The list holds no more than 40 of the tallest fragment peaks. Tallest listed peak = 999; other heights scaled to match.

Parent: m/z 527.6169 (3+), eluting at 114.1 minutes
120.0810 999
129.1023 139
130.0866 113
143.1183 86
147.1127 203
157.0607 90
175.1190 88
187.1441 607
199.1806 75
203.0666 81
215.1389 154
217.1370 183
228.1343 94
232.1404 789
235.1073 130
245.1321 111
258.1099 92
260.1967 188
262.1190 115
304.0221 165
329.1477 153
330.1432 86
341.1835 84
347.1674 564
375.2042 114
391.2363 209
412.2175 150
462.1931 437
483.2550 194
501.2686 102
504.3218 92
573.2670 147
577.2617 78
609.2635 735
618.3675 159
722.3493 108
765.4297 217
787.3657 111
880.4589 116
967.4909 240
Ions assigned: 120.08 (imm(F)) | 129.10 (y1-H2O) | 130.09 (y1-NH3) | 147.11 (y1) | 187.14 (a2) | 203.07 (SD internal) | 215.14 (b2) | 217.14 (IM-CO internal) | 228.13 (NI internal) | 245.13 (IM internal) | 260.20 (y2) | 262.12 (FN internal) | 375.20 (FNI internal) | 391.24 (y3) | 483.26 (b6-H2O) | 501.27 (b6) | 504.32 (y4) | 618.37 (y5) | 765.43 (y6) | 880.46 (y7) | 967.49 (y8)
Peptide: TLAASGISDFNIMLK
Posterior probability: 99%
Close rivals: none in contention
Modified residues: none | Elemental formula: C70H117N17O22S | Mass error: +0.6 ppm | Share of listed intensity explained: 52% | From protein: Enoyl-[acyl-carrier-protein] reductase [NADH] (HCBAA847_2187, A0AAI8QHU7) | Location: 193-207 | Protein's organism: Helicobacter cinaedi | Measured neutral mass: 1579.829 Da

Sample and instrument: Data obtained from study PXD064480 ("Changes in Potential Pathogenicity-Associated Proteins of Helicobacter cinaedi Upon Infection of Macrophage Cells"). This one is from Helicobacter cinaedi CCUG 18818 = ATCC BAA-847. Conditions of this sample: strain: ATCC BAA-847. Protease used: trypsin. The instrument was Q Exactive HF.